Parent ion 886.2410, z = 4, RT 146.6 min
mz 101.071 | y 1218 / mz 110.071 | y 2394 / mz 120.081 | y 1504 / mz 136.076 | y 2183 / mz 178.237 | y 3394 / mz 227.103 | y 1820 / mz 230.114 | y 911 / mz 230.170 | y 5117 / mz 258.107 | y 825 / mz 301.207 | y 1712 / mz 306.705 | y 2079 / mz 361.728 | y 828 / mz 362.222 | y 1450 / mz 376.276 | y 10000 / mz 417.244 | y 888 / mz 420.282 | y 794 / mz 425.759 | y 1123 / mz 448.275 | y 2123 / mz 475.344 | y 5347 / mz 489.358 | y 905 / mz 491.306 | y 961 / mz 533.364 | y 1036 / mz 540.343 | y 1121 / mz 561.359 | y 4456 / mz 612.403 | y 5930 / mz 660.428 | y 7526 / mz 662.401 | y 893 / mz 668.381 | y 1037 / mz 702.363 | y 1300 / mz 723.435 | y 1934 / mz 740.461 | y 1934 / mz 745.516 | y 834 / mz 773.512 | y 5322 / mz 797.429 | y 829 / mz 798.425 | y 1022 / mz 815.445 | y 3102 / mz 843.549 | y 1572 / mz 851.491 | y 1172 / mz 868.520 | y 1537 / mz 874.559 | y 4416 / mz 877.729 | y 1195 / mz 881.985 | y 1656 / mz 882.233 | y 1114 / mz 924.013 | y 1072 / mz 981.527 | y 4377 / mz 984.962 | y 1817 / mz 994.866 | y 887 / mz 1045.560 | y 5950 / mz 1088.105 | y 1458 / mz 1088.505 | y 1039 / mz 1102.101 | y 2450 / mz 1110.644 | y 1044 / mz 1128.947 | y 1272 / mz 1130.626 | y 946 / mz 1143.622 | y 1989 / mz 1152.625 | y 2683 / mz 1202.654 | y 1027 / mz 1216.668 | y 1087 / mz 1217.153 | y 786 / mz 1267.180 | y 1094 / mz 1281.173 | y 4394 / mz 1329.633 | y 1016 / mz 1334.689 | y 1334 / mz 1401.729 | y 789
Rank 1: [+229.1629]-AFIVLTPEFLSRDQDQLTQELQQHVK[+229.1629] (prob. 99%)
Monoisotopic mass: 3540.9346 Da
Intensity explained: 75%
Cleavages seen: 18 of 25
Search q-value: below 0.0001
Source protein: medium-chain acyl-CoA ligase (ACSM1, A0ABI7Z394)
Protein positions: 513-538
Taxon: Felis catus
Residues whose order the peaks leave open: P7-Q14
Peaks accounted for:
* 101.071 = imm Q
* 110.071 = imm H
* 120.081 = imm F
* 227.103 = int(PE)
* 230.114 = int(TQ)
* 230.170 = whole tag
* 258.107 = int(QE)
* 301.207 = b1
* 306.705 = y3^2
* 362.222 = y4-NH3^2
* 376.276 = y1
* 420.282 = a2
* 448.275 = b2
* 475.344 = y2
* 491.306 = y6^2
* 533.364 = a3
* 561.359 = b3
* 612.403 = y3
* 660.428 = b4
* 723.435 = y4-NH3
* 740.461 = y4
* 745.516 = a5
* 773.512 = b5
* 851.491 = y5-NH3
* 868.520 = y5
* 874.559 = b6
* 881.985 = precursor-NH3^4
* 882.233 = precursor-NH3^4 isotope
* 924.013 = b14^2
* 981.527 = b15^2
* 1045.560 = b16^2
* 1102.101 = b17^2
* 1110.644 = y7
* 1143.622 = b18-H2O^2
* 1152.625 = b18^2
* 1281.173 = b20^2
* 1334.689 = y20^2

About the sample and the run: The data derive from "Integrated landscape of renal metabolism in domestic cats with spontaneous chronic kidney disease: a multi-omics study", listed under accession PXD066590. The sample originates from Felis catus. The enzyme used for digestion was trypsin. The measurements were made on Orbitrap Fusion Lumos.